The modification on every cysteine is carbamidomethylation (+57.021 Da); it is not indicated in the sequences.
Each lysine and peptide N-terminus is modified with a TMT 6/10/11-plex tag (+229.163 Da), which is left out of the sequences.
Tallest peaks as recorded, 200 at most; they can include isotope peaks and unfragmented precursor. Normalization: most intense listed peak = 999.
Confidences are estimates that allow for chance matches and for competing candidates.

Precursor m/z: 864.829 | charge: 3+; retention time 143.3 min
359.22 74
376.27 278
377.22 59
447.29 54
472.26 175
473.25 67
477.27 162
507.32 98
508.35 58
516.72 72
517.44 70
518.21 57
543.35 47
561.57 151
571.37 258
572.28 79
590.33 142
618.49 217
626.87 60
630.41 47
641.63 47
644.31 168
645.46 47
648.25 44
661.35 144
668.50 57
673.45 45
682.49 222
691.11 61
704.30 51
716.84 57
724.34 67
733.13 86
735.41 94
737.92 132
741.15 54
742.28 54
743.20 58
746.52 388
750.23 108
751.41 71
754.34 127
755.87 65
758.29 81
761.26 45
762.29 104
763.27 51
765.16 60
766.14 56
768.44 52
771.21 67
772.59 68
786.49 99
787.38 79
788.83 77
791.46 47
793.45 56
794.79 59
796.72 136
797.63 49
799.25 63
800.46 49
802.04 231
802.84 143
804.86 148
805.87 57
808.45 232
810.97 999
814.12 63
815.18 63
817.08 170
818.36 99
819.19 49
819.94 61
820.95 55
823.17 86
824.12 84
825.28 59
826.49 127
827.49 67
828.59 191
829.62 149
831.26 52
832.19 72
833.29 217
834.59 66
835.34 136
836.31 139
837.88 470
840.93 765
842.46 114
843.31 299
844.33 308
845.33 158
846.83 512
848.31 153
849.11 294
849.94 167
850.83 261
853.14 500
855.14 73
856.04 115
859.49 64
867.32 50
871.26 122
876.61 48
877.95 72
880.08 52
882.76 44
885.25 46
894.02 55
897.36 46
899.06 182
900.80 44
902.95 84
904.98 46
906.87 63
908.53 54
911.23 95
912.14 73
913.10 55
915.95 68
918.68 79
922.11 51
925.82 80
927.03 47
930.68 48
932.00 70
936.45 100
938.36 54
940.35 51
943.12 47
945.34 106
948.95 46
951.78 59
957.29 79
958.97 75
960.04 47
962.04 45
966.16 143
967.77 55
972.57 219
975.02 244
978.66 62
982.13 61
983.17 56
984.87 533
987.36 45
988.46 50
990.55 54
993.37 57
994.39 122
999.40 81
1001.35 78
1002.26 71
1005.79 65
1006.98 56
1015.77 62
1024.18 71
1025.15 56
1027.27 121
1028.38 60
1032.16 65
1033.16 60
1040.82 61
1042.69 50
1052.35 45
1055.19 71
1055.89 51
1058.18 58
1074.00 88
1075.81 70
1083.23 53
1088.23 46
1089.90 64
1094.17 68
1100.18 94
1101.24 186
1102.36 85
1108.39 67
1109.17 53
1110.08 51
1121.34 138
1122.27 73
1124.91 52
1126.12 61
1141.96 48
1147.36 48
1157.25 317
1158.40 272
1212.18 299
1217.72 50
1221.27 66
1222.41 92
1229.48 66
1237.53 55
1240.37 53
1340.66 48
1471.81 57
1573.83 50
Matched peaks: 376.27 is y1; 377.22 is y1 M+1; 477.27 is y2; 561.57 is b8 2+; 590.33 is y3; 618.49 is b9 2+; 644.31 is b4; 645.46 is b4 M+1; 661.35 is y4; 682.49 is b10 2+; 746.52 is b11 2+; 758.29 is b5; 762.29 is y5; 763.27 is y5 M+1; 802.04 is b12-H2O 2+; 804.86 is y12 2+; 810.97 is b12 2+; 842.46 is y6-NH3; 859.49 is y6; 972.57 is y7; 975.02 is y15 2+; 1100.18 is b18-H2O 2+; 1471.81 is y11
Rank 1: LVSN(deam)NILHNQQELPTALTK
Certainty: 0.90
Alternatives: LVSNN(deam)ILHNQQELPTALTK (0.05)
The site of the modification is ambiguous.
Calculated mass: 2591.4688 Da | Bond coverage: 14 of 18 | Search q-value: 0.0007 | Protein: Reticulon-4 (RTN4, Q9NQC3) | Residues: 334-352 | Protein's organism: Homo sapiens | Observed mass: 2591.465 Da

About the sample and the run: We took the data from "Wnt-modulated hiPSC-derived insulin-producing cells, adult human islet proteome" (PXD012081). In terms of species, the sample is from Homo sapiens. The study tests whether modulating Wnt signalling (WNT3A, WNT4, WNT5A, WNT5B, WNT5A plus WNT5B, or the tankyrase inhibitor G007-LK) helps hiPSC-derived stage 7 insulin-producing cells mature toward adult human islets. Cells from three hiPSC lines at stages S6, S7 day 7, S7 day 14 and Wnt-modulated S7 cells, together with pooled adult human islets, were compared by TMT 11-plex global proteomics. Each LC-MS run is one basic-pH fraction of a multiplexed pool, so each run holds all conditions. Conditions of this sample: run type: fraction series; material: hiPSC-derived pancreatic endocrine cells and adult pancreatic islets (mixed in TMT pool); extract: basic pH reversed-phase peptide fraction. Digested with trypsin. Instrument: Orbitrap Fusion (fragmentation by CID). Fragment masses are of low resolution, good to about 0.5 m/z.